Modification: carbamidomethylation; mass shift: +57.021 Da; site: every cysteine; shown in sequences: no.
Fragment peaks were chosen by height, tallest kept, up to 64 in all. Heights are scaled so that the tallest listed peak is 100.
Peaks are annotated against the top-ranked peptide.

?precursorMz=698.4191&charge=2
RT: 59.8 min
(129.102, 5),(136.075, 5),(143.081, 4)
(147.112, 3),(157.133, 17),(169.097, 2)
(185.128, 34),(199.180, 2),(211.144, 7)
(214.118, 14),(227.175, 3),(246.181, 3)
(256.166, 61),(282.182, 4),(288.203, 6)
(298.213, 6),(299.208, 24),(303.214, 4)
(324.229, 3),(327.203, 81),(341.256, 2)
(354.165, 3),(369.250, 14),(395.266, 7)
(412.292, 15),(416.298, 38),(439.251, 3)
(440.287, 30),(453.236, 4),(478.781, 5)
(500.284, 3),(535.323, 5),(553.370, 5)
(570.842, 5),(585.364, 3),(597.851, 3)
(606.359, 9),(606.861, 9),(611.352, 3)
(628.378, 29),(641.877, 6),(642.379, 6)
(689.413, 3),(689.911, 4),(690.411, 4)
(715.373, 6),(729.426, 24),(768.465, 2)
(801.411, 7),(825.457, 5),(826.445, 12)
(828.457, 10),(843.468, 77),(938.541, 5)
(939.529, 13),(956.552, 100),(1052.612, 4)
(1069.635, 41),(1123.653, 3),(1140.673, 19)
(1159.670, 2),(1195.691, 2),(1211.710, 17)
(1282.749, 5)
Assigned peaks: 147.112 y(1), 303.214 y(2), 416.298 y(3), 628.378 y(5), 729.426 y(6), 843.468 y(7), 956.552 y(8), 478.781 y(8)²⁺, 1069.635 y(9), 535.323 y(9)²⁺, 1140.673 y(10), 570.842 y(10)²⁺, 1211.710 y(11), 606.359 y(11)²⁺, 1282.749 y(12), 641.877 y(12)²⁺, 185.128 b(2), 256.166 b(3), 327.203 b(4), 440.287 b(5), 553.370 b(6), 768.465 b(8), 129.102 y(1)-H2O, 611.352 y(5)-NH3, 825.457 y(7)-H2O, 826.445 y(7)-NH3, 938.541 y(8)-H2O, 939.529 y(8)-NH3, 1052.612 y(9)-NH3, 1123.653 y(10)-NH3, 597.851 y(11)-NH3²⁺, 157.133 a(2), 299.208 a(4), 412.292 a(5), 689.413 precursor-H2O²⁺, 689.911 precursor-NH3²⁺, 143.081 AA internal, 199.180 IL-CO internal, 214.118 AAA internal, 227.175 IL internal, 298.213 AIL internal, 369.250 AAIL internal, 606.861 y(11)²⁺ 13C, 642.379 y(12)²⁺ 13C, 690.411 precursor-NH3²⁺ 13C
Possible sequences: {"IAAAILNTPDLRK": 0.99}
PTMs: none | Elemental formula: C62H110N18O18 | Monoisotopic mass: 1394.8245 Da | Share of listed intensity explained: 91%

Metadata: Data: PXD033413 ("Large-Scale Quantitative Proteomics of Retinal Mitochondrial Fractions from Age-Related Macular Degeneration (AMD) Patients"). Organism(s): Homo sapiens. Digestion protease: trypsin. The instrument in this experiment was Orbitrap Fusion Lumos.